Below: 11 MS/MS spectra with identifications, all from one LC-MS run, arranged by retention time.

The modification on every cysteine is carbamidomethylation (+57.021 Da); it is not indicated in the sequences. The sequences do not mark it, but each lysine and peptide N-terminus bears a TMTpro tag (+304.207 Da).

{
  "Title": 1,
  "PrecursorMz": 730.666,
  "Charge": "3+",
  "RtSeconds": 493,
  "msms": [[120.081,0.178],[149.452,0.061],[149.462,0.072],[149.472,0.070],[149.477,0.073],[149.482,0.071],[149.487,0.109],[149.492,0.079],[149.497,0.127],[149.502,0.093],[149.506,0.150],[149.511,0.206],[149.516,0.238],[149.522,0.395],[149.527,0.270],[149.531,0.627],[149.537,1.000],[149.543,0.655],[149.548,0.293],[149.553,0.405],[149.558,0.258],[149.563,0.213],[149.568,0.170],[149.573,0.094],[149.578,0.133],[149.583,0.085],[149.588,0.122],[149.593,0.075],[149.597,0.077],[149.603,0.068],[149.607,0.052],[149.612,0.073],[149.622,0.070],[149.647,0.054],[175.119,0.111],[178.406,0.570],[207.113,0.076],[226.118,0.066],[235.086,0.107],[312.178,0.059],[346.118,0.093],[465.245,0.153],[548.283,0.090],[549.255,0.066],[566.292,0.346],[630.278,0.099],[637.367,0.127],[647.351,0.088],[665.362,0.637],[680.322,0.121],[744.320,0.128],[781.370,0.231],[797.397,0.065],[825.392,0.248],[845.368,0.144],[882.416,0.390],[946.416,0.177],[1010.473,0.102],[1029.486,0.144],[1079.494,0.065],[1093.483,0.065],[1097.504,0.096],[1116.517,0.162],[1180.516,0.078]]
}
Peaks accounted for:
175.119: y1 +R
312.178: y2 +H
630.278: y5 +GNM(+15.99)
744.320: y6 +N
845.368: y7 +T
946.416: y8 +T
1093.483: y9 +F
1180.516: y10 +S
465.245: b1 +C
566.292: b2 +T
665.362: b3 +V
825.392: b4 +C
882.416: b5 +G
1010.473: b6 +Q
1097.504: b7 +S
680.322: y6-64
781.370: y7-64
1029.486: y9-64
1116.517: y10-64
548.283: b2-18
647.351: b3-18
1079.494: b7-18
637.367: a3
797.397: a4
346.118: int. CGQ
120.081: immonium F
Matches:
#1 CTVCGQSFTTNGNM(+15.99)HR, probability 99%
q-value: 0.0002
Protein match: Ras-responsive element-binding protein 1 (RREB1, Q92766)
Residues: 127-142

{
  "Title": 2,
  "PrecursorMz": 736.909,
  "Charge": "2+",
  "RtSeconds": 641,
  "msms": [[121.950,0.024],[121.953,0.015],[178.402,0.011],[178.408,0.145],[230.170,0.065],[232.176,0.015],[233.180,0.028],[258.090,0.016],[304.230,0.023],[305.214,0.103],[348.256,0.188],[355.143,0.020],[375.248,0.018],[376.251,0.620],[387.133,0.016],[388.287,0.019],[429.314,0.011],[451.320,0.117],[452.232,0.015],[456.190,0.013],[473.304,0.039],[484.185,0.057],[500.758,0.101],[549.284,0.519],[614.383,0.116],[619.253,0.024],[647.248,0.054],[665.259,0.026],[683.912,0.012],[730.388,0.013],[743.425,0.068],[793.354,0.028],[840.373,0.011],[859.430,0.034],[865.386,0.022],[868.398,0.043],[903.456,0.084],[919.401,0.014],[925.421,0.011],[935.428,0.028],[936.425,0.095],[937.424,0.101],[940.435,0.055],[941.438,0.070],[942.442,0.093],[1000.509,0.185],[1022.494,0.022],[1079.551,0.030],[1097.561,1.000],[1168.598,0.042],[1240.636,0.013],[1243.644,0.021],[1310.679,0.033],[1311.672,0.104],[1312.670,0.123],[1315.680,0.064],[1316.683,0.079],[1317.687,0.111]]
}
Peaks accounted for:
451.320: y1 +K
614.383: y2 +Y
743.425: y3 +E
903.456: y4 +C
452.232: y4(2+)
1000.509: y5 +P
500.758: y5(2+)
1097.561: y6 +P
549.284: y6(2+)
376.251: b1 +A
473.304: b2 +P
730.388: b4 +PC
859.430: b5 +E
1022.494: b6 +Y
1079.551: y6-18
348.256: a1
258.090: int. PC
355.143: int. PPC
387.133: int. PCE
484.185: int. PPCE
647.248: int. PPCEY
305.214: cleaved tag
Matches:
#1 APPCEYK, probability 99%
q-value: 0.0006
Protein match: DNA-dependent protein kinase catalytic subunit (PRKDC, P78527)
Residues: 3834-3840

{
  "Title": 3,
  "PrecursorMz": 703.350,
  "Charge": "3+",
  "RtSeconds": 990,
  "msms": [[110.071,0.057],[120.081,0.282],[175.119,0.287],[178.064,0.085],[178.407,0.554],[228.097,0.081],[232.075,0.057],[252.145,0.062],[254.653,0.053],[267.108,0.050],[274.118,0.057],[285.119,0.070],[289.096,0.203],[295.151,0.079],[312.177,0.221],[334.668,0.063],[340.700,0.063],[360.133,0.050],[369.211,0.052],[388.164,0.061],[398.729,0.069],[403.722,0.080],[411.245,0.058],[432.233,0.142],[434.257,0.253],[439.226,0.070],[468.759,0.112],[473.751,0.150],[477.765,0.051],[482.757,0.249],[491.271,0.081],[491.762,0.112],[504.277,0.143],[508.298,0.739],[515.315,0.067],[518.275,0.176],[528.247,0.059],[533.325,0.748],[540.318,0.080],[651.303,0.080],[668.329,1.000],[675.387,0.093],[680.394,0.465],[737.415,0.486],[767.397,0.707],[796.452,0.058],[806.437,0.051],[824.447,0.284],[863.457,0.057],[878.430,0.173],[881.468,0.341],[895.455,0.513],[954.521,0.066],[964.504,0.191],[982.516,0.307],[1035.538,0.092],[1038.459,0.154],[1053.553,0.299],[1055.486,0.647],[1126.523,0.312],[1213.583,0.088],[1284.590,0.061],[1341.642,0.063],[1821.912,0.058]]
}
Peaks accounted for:
175.119: y1 +R
312.177: y2 +H
411.245: y3 +V
508.298: y4 +P
254.653: y4(2+)
668.329: y5 +C
334.668: y5(2+)
767.397: y6 +V
895.455: y7 +Q
1055.486: y8 +C
528.247: y8(2+)
1126.523: y9 +A
1284.590: y11 +GT
434.257: b1 +E
533.325: b2 +V
680.394: b3 +F
737.415: b4 +G
824.447: b5 +S
881.468: b6 +G
982.516: b7 +T
1053.553: b8 +A
1213.583: b9 +C
1341.642: b10 +Q
295.151: y2-17
491.271: y4-17
651.303: y5-17
878.430: y7-17
1038.459: y8-17
515.315: b2-18
806.437: b5-18
863.457: b6-18
964.504: b7-18
1035.538: b8-18
796.452: a5
954.521: a7
232.075: int. AC
289.096: int. CQ
360.133: int. ACQ
388.164: int. CQV
110.071: immonium H
120.081: immonium F
Matches:
#1 EVFGSGTACQVCPVHR, probability 99%
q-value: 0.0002
Protein match: Branched-chain-amino-acid aminotransferase, mitochondrial (BCAT2, O15382)
Residues: 334-349

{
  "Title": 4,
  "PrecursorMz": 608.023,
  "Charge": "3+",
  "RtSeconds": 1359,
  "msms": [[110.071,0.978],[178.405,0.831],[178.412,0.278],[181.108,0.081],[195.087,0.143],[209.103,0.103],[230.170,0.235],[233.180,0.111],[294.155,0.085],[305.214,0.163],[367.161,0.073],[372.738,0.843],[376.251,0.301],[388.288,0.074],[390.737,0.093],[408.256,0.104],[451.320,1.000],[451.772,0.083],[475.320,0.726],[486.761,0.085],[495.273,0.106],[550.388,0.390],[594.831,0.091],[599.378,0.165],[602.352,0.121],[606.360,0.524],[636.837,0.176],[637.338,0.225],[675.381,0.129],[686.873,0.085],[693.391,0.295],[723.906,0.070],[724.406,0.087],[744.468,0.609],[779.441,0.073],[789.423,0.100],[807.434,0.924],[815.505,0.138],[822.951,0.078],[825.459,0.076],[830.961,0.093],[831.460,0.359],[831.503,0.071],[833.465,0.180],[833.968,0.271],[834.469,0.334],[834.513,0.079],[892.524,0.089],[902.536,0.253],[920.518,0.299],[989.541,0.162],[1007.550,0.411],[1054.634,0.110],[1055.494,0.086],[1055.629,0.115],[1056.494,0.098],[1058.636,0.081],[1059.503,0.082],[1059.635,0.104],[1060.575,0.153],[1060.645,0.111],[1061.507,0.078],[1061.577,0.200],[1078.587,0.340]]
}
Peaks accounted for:
451.320: y1 +K
550.388: y2 +V
744.468: y4 +HG
372.738: y4(2+)
815.505: y5 +A
408.256: y5(2+)
902.536: y6 +S
451.772: y6(2+)
723.906: y11(2+)
376.251: b1 +A
475.320: b2 +V
606.360: b3 +M
693.391: b4 +S
807.434: b5 +N
920.518: b6 +L
1007.550: b7 +S
1078.587: b8 +A
636.837: b10(2+) +HG
675.381: b4-18
789.423: b5-18
989.541: b7-18
1060.575: b8-18
779.441: a5
892.524: a6
602.352: parent-17(3+)
181.108: int. AH-28
195.087: int. HG
209.103: int. AH
294.155: int. HGV
110.071: immonium H
305.214: cleaved tag
637.338: b10(2+) M+1
724.406: y11(2+) M+1
1061.577: b8-18 M+1
Matches:
#1 AVMSNLSAHGVK, probability 99%
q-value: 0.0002
Protein match: Stalled ribosome sensor GCN1 (GCN1, Q92616)
Residues: 1485-1496

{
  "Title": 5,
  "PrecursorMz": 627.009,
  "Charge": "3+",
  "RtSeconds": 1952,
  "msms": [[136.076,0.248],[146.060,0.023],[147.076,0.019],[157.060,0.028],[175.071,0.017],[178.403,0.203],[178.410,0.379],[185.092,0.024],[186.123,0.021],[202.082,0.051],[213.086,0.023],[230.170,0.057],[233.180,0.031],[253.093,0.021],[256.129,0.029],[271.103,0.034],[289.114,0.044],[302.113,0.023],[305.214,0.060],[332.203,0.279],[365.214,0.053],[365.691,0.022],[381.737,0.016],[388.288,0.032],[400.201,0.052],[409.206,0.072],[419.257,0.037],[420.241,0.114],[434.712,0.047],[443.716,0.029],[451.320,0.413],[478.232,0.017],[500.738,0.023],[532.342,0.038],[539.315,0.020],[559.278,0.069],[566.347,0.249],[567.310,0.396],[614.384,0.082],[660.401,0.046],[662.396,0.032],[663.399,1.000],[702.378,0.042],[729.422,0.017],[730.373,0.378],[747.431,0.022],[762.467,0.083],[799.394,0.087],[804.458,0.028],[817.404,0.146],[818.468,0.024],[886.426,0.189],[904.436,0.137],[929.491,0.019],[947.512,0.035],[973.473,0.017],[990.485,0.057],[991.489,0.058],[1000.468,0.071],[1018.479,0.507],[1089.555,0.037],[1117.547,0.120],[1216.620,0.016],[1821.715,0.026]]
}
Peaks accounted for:
451.320: y1 +K
566.347: y2 +D
663.399: y3 +P
332.203: y3(2+)
762.467: y4 +V
381.737: y4(2+)
420.241: b1 +D
567.310: b2 +F
730.373: b3 +Y
817.404: b4 +S
904.436: b5 +S
1018.479: b6 +N
1117.547: b7 +V
1216.620: b8 +V
799.394: b4-18
886.426: b5-18
1000.468: b6-18
539.315: a2
702.378: a3
990.485: a6
1089.555: a7
147.076: int. SS-28
157.060: int. SS-18
175.071: int. SS
185.092: int. PD-28
202.082: int. SN
213.086: int. PD
271.103: int. SSN-18
289.114: int. SSN
136.076: immonium Y
305.214: cleaved tag
991.489: a6 M+1
Matches:
#1 DFYSSNVVPDK, probability 99%
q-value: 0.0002

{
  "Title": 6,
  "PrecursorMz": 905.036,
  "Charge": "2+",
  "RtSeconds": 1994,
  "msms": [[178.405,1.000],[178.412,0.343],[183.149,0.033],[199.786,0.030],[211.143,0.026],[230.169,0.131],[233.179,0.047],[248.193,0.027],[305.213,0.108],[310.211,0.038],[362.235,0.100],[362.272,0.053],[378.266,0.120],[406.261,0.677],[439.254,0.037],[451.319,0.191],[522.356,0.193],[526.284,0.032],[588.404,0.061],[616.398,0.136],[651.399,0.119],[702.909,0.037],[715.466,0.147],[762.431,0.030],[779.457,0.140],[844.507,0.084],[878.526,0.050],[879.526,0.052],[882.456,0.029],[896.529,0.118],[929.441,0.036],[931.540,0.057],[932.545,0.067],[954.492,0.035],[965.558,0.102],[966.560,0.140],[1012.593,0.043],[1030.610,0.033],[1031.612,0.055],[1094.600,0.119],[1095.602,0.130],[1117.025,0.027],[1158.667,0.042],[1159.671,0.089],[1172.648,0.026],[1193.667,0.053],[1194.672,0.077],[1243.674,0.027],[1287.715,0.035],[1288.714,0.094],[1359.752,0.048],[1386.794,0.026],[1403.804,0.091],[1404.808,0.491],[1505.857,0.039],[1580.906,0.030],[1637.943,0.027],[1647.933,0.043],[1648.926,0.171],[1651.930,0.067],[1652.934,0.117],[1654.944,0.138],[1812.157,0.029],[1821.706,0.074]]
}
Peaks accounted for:
451.319: y1 +K
522.356: y2 +A
651.399: y3 +E
779.457: y4 +Q
878.526: y5 +V
965.558: y6 +S
1094.600: y7 +E
1193.667: y8 +V
1403.804: y10 +PL
406.261: b1 +T
616.398: b3 +PL
715.466: b4 +V
844.507: b5 +E
931.540: b6 +S
1030.610: b7 +V
1158.667: b8 +Q
1287.715: b9 +E
762.431: y4-17
1012.593: b7-18
378.266: a1
588.404: a3
310.211: int. PLV
439.254: int. PLVE
526.284: int. PLVES
305.213: cleaved tag
879.526: y5 M+1
932.545: b6 M+1
1095.602: y7 M+1
1194.672: y8 M+1
Matches:
#1 TPLVESVQEAK, probability 99%
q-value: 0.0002
Protein match: DNA annealing helicase and endonuclease ZRANB3 (ZRANB3, Q5FWF4)
Residues: 602-612

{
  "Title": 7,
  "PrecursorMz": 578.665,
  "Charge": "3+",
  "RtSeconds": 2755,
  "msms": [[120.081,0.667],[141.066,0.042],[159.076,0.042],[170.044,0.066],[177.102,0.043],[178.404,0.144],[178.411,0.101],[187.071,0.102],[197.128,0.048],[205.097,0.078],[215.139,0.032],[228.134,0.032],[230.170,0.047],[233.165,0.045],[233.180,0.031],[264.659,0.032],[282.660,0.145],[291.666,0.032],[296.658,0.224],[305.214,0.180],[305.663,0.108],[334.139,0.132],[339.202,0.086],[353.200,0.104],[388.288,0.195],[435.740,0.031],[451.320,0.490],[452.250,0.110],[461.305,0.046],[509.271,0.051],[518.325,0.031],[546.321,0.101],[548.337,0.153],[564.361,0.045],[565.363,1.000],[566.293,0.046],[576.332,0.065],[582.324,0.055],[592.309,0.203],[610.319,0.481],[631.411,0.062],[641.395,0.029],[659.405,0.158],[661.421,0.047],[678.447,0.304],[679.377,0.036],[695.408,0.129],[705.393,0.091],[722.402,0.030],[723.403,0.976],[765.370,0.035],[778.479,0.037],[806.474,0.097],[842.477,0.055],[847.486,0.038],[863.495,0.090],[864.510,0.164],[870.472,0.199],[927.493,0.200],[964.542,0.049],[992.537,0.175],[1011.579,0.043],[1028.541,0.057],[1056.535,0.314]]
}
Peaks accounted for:
451.320: y1 +K
565.363: y2 +N
678.447: y3 +L
864.510: y5 +GE
1011.579: y6 +F
452.250: b1 +M(+15.99)
509.271: b2 +G
610.319: b3 +T
723.403: b4 +L
870.472: b5 +F
927.493: b6 +G
1056.535: b7 +E
548.337: y2-17
661.421: y3-17
847.486: y5-17
546.321: b3-64
592.309: b3-18
659.405: b4-64
705.393: b4-18
806.474: b5-64
863.495: b6-64
992.537: b7-64
582.324: a3
695.408: a4
842.477: a5
1028.541: a7
141.066: int. GT-18
159.076: int. GT
177.102: int. FG-28
187.071: int. GE
197.128: int. TL-18
205.097: int. FG
215.139: int. TL
228.134: int. LN
334.139: int. FGE
120.081: immonium F
305.214: cleaved tag
Matches:
#1 M(+15.99)GTLFGELNK, probability 99%
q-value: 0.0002
Protein match: Uncharacterized protein FAM241A (FAM241A, Q8N8J7)
Residues: 71-80

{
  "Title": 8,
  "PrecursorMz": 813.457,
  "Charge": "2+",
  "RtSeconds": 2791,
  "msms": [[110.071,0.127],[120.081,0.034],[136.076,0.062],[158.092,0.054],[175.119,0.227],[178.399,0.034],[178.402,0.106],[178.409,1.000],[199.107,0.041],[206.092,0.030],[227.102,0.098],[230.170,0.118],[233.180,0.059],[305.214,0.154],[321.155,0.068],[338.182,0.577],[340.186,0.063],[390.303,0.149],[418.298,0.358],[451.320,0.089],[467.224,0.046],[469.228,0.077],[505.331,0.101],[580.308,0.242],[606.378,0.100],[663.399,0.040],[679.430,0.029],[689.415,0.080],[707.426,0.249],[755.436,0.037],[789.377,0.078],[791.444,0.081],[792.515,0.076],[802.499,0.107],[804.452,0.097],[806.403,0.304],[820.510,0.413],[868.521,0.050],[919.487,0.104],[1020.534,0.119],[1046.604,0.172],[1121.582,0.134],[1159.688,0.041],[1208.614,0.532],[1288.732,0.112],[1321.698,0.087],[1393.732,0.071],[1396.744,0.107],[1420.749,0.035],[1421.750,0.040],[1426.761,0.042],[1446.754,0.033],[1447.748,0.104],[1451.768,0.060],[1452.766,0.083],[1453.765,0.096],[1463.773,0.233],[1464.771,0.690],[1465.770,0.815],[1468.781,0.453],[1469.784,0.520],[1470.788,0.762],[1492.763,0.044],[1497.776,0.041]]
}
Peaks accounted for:
175.119: y1 +R
338.182: y2 +Y
467.224: y3 +E
580.308: y4 +I
806.403: y6 +PE
919.487: y7 +L
1020.534: y8 +T
1121.582: y9 +T
1208.614: y10 +S
418.298: b1 +L
505.331: b2 +S
606.378: b3 +T
707.426: b4 +T
820.510: b5 +L
1046.604: b7 +PE
1159.688: b8 +I
1288.732: b9 +E
158.092: y1-17
321.155: y2-17
789.377: y6-17
689.415: b4-18
802.499: b5-18
390.303: a1
679.430: a4
792.515: a5
804.452: parent-18(2+)
199.107: int. PE-28
227.102: int. PE
340.186: int. LPE
469.228: int. PEIE
136.076: immonium Y
305.214: cleaved tag
Matches:
#1 LSTTLPEIEYR, probability 99%
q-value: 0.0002
Protein match: Macoilin (MACO1, Q8N5G2)
Residues: 243-253

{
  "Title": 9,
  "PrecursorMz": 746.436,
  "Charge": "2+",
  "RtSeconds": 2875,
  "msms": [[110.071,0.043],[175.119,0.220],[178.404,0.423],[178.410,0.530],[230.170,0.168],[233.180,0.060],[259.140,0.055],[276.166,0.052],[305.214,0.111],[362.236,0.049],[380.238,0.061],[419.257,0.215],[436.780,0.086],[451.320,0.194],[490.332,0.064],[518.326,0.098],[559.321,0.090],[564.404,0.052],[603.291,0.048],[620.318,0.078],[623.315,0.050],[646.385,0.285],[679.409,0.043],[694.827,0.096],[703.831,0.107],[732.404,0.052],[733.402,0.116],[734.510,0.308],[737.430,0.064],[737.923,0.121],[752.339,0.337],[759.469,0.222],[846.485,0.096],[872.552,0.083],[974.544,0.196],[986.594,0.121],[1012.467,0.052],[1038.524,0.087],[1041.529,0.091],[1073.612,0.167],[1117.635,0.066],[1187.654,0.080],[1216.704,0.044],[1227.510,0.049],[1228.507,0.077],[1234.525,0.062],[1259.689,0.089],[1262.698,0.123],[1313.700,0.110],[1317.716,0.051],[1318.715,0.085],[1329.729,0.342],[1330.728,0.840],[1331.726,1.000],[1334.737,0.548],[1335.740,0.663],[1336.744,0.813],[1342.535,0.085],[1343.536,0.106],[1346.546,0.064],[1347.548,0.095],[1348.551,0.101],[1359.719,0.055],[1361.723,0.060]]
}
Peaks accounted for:
175.119: y1 +R
276.166: y2 +T
620.318: y5 +NMV
733.402: y6 +L
846.485: y7 +I
974.544: y8 +Q
1073.612: y9 +V
419.257: b1 +N
518.326: b2 +V
646.385: b3 +Q
759.469: b4 +I
872.552: b5 +L
986.594: b6 +N
1117.635: b7 +M
1216.704: b8 +V
259.140: y2-17
603.291: y5-17
490.332: a2
737.430: parent-18(2+)
737.923: parent-17(2+)
305.214: cleaved tag
Matches:
#1 NVQILNMVTR, probability 99%
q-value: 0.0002

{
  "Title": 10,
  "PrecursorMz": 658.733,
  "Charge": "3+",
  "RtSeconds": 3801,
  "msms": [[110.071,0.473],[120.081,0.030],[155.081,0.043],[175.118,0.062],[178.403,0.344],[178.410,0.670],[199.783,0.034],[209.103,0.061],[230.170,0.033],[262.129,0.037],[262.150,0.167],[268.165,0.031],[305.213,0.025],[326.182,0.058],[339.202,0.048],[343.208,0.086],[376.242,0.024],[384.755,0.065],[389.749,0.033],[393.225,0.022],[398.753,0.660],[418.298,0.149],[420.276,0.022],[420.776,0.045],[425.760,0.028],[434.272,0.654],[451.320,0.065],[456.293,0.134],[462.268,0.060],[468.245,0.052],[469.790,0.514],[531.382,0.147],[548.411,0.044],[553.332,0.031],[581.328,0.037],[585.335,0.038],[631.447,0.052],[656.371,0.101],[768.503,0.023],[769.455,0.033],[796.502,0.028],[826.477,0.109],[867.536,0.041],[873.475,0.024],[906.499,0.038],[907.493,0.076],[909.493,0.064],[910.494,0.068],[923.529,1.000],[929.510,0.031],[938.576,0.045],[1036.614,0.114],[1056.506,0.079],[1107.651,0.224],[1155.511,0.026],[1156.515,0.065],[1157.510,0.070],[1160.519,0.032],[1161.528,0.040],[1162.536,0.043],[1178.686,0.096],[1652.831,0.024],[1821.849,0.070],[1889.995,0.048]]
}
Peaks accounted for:
175.118: y1 +R
343.208: y3 +PA
456.293: y4 +L
585.335: y5 +E
656.371: y6 +A
769.455: y7 +L
826.477: y8 +G
923.529: y9 +P
462.268: y9(2+)
1036.614: y10 +L
1107.651: y11 +A
1178.686: y12 +A
418.298: b1 +L
531.382: b2 +L
796.502: b4 +QH
398.753: b4(2+)
867.536: b5 +A
434.272: b5(2+)
938.576: b6 +A
469.790: b6(2+)
326.182: y3-17
906.499: y9-17
389.749: b4-18(2+)
425.760: b5-17(2+)
631.447: a3
768.503: a4
155.081: int. PG
209.103: int. HA
268.165: int. LPG
339.202: int. ALPG
393.225: int. HAAL
468.245: int. PGLAE
581.328: int. PGLAEL
110.071: immonium H
305.213: cleaved tag
Matches:
#1 LLQHAALPGLAELPAR, probability 99%
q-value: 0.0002
Protein match: Transmembrane protein 64 (TMEM64, Q6YI46)
Residues: 15-30

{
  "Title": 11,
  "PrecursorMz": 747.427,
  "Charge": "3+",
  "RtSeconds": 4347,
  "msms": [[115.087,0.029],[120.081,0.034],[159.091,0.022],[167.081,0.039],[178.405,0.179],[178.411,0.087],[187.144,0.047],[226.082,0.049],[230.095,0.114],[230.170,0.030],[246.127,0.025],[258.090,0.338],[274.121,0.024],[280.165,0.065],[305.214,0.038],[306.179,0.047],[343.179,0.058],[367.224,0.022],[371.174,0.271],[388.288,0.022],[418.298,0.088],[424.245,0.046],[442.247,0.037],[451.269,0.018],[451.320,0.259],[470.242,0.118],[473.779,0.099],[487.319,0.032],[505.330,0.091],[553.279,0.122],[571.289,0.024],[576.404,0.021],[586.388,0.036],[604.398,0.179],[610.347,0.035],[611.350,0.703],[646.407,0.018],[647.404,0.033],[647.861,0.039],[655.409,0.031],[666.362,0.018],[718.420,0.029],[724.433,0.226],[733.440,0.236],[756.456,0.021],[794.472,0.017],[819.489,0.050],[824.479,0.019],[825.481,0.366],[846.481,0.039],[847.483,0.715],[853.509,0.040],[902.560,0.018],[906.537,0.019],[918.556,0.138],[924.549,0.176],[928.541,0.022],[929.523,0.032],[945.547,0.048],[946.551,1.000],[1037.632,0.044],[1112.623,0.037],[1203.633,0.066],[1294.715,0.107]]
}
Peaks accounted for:
451.320: y1 +K
611.350: y2 +C
306.179: y2(2+)
724.433: y3 +L
825.481: y4 +T
924.549: y5 +V
1037.632: y6 +I
1294.715: y8 +PC
647.861: y8(2+)
418.298: b1 +L
505.330: b2 +S
604.398: b3 +V
733.440: b4 +E
847.483: b5 +N
946.551: b6 +V
1203.633: b8 +PC
906.537: y5-18
487.319: b2-18
586.388: b3-18
928.541: b6-18
929.523: b6-17
576.404: a3
819.489: a5
918.556: a6
230.095: int. PC-28
246.127: int. CI-28
258.090: int. PC
274.121: int. CI
371.174: int. PCI
470.242: int. VPCI
571.289: int. PCIVT
305.214: cleaved tag
Matches:
#1 LSVENVPCIVTLCK, probability 99%
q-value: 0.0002
Protein match: Exosome complex component RRP42 (EXOSC7, Q15024)
Residues: 192-205

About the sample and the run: The biological material was derived from Homo sapiens. The study tests whether degrading MDM2 (KTX-049, KT-253) activates p53 more potently than inhibiting it (DS-3032) in Merkel cell carcinoma. In this dataset, virus-positive MCC cell lines MKL-1 and WaGa were treated in triplicate with DMSO, KTX-049 or DS-3032 for 1 or 24 h. Their proteomes were profiled by TMT multiplexing, with each run being one fraction of a cell-line plex. Proteolysis: trypsin. These are HCD spectra acquired on Orbitrap Fusion Lumos.